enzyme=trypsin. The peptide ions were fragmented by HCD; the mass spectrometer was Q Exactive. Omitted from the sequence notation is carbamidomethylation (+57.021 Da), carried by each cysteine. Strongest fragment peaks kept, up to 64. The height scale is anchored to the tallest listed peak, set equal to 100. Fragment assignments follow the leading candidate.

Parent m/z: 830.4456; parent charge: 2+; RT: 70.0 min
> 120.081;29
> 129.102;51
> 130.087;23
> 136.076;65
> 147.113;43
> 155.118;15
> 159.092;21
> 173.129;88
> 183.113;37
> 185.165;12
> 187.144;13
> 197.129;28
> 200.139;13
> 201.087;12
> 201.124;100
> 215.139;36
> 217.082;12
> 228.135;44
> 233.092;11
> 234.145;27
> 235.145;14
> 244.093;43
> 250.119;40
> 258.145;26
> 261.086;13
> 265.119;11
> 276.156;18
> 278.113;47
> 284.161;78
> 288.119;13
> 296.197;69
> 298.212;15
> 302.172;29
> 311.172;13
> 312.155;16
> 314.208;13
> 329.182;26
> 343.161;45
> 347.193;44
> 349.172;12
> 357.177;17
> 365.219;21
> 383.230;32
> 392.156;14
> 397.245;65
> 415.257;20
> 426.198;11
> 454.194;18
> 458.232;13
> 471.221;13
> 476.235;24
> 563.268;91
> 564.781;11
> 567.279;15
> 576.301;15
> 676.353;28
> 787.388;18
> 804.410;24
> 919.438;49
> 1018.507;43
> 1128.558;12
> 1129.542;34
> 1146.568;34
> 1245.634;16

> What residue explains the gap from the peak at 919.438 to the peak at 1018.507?
Gap 99.069: valine (V), residue mass 99.068.

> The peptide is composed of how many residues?
15 residues in total.

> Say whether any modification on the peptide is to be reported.
None to report.

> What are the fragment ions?
y1 = 147.113, y2 = 276.156, y3 = 347.193, y4 = 476.235, y5 = 563.268, y6 = 676.353, y7 = 804.410, y8 = 919.438, y9 = 1018.507, y10 = 1146.568, y11 = 1245.634, b2 = 201.124, b3 = 314.208, b4 = 415.257, y1-H2O = 129.102, y1-NH3 = 130.087, y2-H2O = 258.145, y3-H2O = 329.182, y7-NH3 = 787.388, y10-H2O = 1128.558, y10-NH3 = 1129.542, y10-H2O^2+ = 564.781, b2-H2O = 183.113, b3-H2O = 296.197, b4-H2O = 397.245, a2 = 173.129, int(LT-CO) = 187.144, int(LT-H2O) = 197.129, int(VQ-CO) = 200.139, int(EA) = 201.087, int(LT) = 215.139, int(SE) = 217.082, int(VQ) = 228.135, int(DQ) = 244.093, int(SLT-H2O) = 284.161, int(SEA) = 288.119, int(SLT) = 302.172, int(QVD) = 343.161, int(DQI) = 357.177, int(QVDQ) = 471.221

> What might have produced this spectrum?
1. LSLTVQVDQISEAEK, 99%

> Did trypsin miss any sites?
No site was missed.

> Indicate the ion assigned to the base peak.
The identity of the m/z 201.124 peak is b2: the first 2 residues (LS), charge 1+.